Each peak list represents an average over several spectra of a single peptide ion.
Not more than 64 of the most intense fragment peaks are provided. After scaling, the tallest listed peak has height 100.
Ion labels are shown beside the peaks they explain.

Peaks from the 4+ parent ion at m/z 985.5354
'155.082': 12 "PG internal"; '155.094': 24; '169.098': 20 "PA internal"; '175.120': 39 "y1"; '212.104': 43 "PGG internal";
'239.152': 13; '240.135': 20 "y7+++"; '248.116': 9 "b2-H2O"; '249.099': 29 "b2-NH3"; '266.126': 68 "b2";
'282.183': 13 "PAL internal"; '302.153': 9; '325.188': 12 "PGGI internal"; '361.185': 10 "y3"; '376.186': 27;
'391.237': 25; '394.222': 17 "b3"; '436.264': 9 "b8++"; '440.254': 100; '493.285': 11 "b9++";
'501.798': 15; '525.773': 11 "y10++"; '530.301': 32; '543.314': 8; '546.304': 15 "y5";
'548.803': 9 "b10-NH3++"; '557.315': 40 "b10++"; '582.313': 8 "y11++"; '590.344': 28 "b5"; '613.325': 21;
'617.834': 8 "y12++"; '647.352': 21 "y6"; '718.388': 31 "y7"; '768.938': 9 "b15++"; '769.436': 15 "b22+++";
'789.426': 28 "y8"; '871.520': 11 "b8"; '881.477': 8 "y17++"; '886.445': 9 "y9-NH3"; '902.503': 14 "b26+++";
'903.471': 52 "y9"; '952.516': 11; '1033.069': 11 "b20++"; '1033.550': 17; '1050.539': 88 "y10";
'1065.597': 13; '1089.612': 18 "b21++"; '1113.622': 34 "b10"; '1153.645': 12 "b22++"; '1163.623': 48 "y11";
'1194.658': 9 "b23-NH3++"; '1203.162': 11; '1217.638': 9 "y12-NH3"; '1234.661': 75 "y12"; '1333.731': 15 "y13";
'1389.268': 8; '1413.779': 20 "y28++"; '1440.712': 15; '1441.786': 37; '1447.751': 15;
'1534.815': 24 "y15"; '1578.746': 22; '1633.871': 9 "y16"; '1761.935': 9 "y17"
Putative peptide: HQKPVPALNQPGGIVEKEAAIQVSNVAIFNAATGKADR
Match confidence: confident, 99%
Not ruled out: none close
PTMs: none
Elemental formula: C173H284N52O53
Monoisotopic mass: 3938.1126 Da
Bond coverage: 22 of 37
Organism: Escherichia coli
Residues whose order the peaks leave open: H1-Q2, P4-V5, P6-L8, P11-V15, E16-A20, S24-N25, G34-K35, A36-D37

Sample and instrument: Sample organism: Escherichia coli. Fragmentation technique: HCD.